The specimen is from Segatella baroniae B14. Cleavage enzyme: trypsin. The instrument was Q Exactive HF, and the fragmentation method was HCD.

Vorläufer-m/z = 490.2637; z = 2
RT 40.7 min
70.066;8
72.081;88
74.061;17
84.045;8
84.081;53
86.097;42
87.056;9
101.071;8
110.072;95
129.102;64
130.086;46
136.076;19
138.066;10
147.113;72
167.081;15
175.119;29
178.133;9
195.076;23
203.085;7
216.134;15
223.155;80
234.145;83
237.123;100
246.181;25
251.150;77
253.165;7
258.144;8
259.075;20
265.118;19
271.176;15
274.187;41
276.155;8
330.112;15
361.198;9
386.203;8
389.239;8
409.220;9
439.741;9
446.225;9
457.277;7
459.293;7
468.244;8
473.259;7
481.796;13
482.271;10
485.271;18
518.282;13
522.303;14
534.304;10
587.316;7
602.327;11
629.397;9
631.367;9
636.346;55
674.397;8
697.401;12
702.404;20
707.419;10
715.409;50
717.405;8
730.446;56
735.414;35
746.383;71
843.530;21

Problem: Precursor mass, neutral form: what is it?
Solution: Using (m/z − 1.00728) × 2, the mass is 978.513 Da.

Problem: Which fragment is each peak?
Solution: 147.11 y1, 234.15 y2, 446.23 y4, 602.33 y5, 715.41 y6, 439.74 y7²⁺, 265.12 b2, 534.30 b4, 746.38 b6, 129.10 y1-H2O, 130.09 y1-NH3, 216.13 y2-H2O, 697.40 y6-H2O, 74.06 a1, 237.12 a2, 482.27 LRPD internal, 70.07 immonium P, 84.08 immonium K-NH3, 86.10 immonium L/I, 136.08 immonium Y

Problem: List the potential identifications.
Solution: TYLRPDSK (firm, 99%)

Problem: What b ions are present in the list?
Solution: b2, b4 and b6.

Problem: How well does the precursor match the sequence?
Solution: Against the calculated m/z of 490.2640, the error is -0.6 ppm.

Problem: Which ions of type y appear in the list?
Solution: y1, y2, y4, y5, y6 and y7.

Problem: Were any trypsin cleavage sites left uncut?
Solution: No missed cleavages.